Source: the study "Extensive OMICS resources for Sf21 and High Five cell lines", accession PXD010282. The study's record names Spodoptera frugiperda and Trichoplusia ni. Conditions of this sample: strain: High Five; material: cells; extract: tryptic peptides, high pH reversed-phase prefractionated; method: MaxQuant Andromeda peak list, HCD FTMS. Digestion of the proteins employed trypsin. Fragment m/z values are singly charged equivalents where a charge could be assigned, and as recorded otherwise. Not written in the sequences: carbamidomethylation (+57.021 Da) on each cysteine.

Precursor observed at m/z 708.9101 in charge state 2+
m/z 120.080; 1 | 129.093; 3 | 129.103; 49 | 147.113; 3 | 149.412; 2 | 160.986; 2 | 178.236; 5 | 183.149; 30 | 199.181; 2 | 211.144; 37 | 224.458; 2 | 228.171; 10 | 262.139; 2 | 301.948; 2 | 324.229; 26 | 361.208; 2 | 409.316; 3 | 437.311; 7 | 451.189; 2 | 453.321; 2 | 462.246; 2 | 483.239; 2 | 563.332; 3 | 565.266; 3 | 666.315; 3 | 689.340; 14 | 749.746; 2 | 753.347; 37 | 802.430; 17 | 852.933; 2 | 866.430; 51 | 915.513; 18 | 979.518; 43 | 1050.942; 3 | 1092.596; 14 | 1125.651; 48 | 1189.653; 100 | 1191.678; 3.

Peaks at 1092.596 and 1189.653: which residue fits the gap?
Observed 97.057, residue mass 97.053, matched to proline (P).

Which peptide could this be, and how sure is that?
KVPLIISTGM(ox)VDK
Conf.: 99%

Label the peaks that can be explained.
129.103  y1-H2O
147.113  y1
211.144  b2-NH3
228.171  b2
262.139  y2
324.229  b6-NH3++
361.208  y3
437.311  PLII internal
565.266  y5
666.315  y6
753.347  y7
802.430  y8-CH4SO
866.430  y8
915.513  y9-CH4SO
979.518  y9
1092.596  y10
1125.651  y11-CH4SO
1189.653  y11

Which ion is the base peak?
The ion observed at m/z 1189.653 is y11. It represents the last 11 residues (PLIISTGMVDK), charge 1+.

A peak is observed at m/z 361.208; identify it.
The peak at m/z 361.208 comes from y3, that is, the last 3 residues (VDK), charge 1+.

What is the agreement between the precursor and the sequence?
The theoretical value, m/z 708.9102, yields a relative error of -0.1 ppm.